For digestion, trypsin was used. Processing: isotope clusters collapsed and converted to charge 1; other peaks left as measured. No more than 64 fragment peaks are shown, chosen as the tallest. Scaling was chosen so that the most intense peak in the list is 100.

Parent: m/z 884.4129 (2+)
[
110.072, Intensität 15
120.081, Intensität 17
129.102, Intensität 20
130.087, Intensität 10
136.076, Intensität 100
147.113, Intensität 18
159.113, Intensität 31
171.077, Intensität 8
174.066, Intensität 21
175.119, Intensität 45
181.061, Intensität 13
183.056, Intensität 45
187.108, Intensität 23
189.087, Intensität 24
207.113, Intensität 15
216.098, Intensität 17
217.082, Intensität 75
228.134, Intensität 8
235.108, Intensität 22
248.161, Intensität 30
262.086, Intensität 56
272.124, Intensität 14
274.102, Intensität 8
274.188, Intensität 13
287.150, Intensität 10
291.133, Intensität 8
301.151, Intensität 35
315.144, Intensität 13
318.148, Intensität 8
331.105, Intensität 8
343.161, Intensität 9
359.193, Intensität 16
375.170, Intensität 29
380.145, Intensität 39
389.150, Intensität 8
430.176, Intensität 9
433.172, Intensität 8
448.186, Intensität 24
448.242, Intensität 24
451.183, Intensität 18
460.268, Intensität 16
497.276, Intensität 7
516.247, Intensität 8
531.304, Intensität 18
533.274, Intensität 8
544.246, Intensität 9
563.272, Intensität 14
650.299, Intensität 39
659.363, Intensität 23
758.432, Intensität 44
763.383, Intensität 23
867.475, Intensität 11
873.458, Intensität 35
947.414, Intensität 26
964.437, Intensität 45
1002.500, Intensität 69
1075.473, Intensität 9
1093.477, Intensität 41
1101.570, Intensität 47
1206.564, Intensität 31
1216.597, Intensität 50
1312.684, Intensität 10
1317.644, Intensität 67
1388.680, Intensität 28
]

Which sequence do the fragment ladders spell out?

The neutral mass calculated from the precursor m/z 884.4129 and charge 2+ is 1766.811 Da.

y ladder, starting at 19.018 for water plus a proton, read from the C-terminus:
y1 175.119: +156.101 = R
y2 274.188: +99.069 = V
y3 460.268: +186.080 = W
y4 531.304: +71.036 = A
y5 659.363: +128.059 = Q
y6 758.432: +99.069 = V
y7 873.458: +115.026 = D
y8 1002.500: +129.042 = E
y9 1101.570: +99.070 = V
y10 1216.597: +115.027 = D
y11 1317.644: +101.047 = T
y12 1388.680: +71.036 = A
Last y ion to whole peptide (MH+): 379.14 = residues left unassigned

Starting from a proton (1.007), the b series reads from the N-terminus:
b2 217.082: +216.075 = a mass that would fit D + T, or E + S
b3 380.145: +163.063 = Y
b4 451.183: +71.038 = A

That gives (216.075 Da)YATDVEDVQAWVR; these steps do not settle the rest.

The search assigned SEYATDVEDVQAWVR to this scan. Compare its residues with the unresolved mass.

216.075 Da is SE, whose residues add up to 216.075.
The whole peptide comes to 1766.811 Da, against 1766.811 measured.

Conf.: confident, 99%
Fragment annotation:
175.12 → y1
274.19 → y2
460.27 → y3
531.30 → y4
659.36 → y5
758.43 → y6
873.46 → y7
1002.50 → y8
1101.57 → y9
1216.60 → y10
1317.64 → y11
1388.68 → y12
217.08 → b2
380.15 → b3
451.18 → b4
433.17 → b4-H2O
189.09 → a2
207.11 → YA-CO internal
228.13 → VQ internal
235.11 → YA internal
343.16 → DVQ internal
136.08 → immonium Y